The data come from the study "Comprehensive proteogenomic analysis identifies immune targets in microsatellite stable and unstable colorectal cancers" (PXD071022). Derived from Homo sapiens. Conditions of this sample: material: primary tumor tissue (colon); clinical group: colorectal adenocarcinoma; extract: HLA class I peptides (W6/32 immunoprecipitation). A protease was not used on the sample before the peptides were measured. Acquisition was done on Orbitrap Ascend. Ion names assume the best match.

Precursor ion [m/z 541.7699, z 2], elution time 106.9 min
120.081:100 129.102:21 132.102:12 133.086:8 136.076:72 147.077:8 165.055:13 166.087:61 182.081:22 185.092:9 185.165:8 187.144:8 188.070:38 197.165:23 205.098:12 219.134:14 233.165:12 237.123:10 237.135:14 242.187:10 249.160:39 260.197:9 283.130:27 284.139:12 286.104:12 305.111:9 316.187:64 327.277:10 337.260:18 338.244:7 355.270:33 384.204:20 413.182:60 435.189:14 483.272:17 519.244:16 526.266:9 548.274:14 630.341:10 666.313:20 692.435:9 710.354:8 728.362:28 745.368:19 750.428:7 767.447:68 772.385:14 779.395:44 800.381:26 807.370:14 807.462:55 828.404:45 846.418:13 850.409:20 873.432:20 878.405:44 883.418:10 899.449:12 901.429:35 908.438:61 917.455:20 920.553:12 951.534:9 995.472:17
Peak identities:
mz,ion
120.081,imm. F
166.087,y1
237.123,y2
237.135,b2
384.204,b3
435.189,y4-H2O
483.272,b4
630.341,b5
745.368,b6
828.404,b7-H2O
846.418,b7
899.449,b8-H2O
917.455,b8
Sequence: VHFVFDTAF (prob. 0.99)
Modifications: none; Intensity explained: 24%; Species: Homo sapiens; Precursor neutral mass: 1081.525 Da
Likely co-fragmented peptide: KLLPWEPSL [z=2] - y1 132.102, y2 219.134, b2 242.187, y3 316.187, b3 355.270, y6 728.362, b6 767.447, b8 951.534